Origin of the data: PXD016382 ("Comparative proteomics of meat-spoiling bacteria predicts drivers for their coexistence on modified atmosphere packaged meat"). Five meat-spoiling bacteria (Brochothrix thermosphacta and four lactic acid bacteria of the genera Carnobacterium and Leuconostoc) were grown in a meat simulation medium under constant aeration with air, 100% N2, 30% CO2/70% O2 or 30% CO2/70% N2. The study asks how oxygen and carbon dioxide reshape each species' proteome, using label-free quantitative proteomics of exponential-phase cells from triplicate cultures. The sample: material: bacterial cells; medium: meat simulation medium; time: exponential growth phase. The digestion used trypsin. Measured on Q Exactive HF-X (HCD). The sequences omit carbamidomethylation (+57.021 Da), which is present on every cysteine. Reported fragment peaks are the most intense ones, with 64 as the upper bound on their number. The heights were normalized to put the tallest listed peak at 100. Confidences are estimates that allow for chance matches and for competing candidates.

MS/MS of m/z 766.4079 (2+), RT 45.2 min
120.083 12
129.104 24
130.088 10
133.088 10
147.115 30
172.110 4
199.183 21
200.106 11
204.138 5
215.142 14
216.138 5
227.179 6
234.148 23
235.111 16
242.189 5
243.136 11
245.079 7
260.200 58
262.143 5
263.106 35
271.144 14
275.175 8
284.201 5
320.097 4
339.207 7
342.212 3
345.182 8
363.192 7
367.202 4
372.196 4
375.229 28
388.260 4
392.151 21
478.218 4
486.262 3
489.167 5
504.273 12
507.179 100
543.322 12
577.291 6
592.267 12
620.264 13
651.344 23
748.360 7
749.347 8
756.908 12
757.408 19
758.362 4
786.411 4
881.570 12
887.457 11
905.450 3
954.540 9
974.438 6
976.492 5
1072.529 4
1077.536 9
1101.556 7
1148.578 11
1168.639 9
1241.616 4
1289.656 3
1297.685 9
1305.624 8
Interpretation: QAAIATACDEIIAGK
Confidence: secure, 99%
Modified residues: only the fixed ones | Formula: C64H110N18O23S | Monoisotopic mass: 1530.7712 Da | Precursor mass error: +19.6 ppm | Cleavages seen: 10 of 14 | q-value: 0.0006 | Protein: Fumarate hydratase class II (fumC, A0A2X0QJE4) | Protein's organism: Brochothrix thermosphacta | Neutral mass: 1530.801 Da | Order taken from the database: Q1-A2, C8-I11
Ions assigned:
| m/z | ion |
|---|---|
| 129.104 | y1-H2O |
| 130.088 | y1-NH3 |
| 147.115 | y1 |
| 172.110 | a2 |
| 200.106 | b2 |
| 204.138 | y2 |
| 271.144 | b3 |
| 275.175 | y3 |
| 367.202 | b4-NH3 |
| 388.260 | y4 |
| 905.450 | y8 |
| 976.492 | y9 |
| 1077.536 | y10 |
| 1148.578 | y11 |
Probable second peptide in the scan: IIGM[Oxidation]DVTDQPALDK (2+, m/z 766.40): b2 227.179, y2 262.143, b3 284.201, y3 375.229, y5 543.322, y7 786.411, y8 887.457, y10 1101.556, y12 1305.624